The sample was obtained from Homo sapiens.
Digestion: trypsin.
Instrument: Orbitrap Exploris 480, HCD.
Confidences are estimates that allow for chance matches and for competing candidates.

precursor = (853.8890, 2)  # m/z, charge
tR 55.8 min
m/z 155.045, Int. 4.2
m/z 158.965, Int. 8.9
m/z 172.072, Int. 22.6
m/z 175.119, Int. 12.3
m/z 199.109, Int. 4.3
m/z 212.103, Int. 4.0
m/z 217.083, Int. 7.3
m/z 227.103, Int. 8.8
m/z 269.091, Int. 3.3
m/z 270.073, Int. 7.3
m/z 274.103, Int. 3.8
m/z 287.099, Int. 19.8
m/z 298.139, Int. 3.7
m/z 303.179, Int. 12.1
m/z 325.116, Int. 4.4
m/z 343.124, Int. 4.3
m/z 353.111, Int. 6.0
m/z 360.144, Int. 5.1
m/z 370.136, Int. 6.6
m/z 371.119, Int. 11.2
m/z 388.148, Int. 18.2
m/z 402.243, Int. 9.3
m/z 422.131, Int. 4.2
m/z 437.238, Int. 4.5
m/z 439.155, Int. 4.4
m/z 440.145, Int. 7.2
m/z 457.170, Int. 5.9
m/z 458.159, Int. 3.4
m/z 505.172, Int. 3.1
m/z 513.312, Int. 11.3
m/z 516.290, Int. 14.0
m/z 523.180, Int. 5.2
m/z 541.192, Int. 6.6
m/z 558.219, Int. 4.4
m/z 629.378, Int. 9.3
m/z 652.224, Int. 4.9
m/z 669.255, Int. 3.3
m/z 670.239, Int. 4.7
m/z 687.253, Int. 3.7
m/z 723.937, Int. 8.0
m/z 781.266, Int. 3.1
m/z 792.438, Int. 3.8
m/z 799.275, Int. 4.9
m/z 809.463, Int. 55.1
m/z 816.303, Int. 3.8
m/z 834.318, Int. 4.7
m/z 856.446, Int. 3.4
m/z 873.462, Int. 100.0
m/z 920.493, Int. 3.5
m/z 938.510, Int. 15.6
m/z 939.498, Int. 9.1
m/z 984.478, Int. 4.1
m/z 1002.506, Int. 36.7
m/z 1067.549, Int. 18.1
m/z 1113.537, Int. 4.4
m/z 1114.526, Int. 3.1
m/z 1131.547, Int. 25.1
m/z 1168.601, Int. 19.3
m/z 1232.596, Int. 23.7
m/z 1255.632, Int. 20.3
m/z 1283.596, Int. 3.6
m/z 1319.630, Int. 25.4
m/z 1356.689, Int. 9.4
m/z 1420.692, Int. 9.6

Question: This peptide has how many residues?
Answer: 15 amino acid residues.

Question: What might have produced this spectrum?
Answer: NGDTSTEEPM[Oxidation]LNVQR
Match confidence: confident, 99%

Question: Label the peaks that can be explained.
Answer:
155.045,b2-NH3
172.072,b2
175.119,y1
199.109,internal EP-CO
217.083,internal DT
227.103,internal EP
269.091,b3-H2O
270.073,b3-NH3
274.103,internal GDT
287.099,b3
303.179,y2
360.144,internal TEE
370.136,b4-H2O
371.119,b4-NH3
388.148,b4
402.243,y3
437.238,y7++
457.170,b5-H2O
516.290,y4
558.219,b6-H2O
629.378,y5
687.253,b7-H2O
809.463,y7-CH4SO
816.303,b8-H2O
834.318,b8
873.462,y7
938.510,y8-CH4SO
1002.506,y8
1067.549,y9-CH4SO
1113.537,y9-H2O
1114.526,y9-NH3
1131.547,y9
1168.601,y10-CH4SO
1232.596,y10
1255.632,y11-CH4SO
1319.630,y11

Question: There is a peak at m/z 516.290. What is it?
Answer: The m/z 516.290 peak is y4, meaning the last 4 residues (NVQR), charge 1+.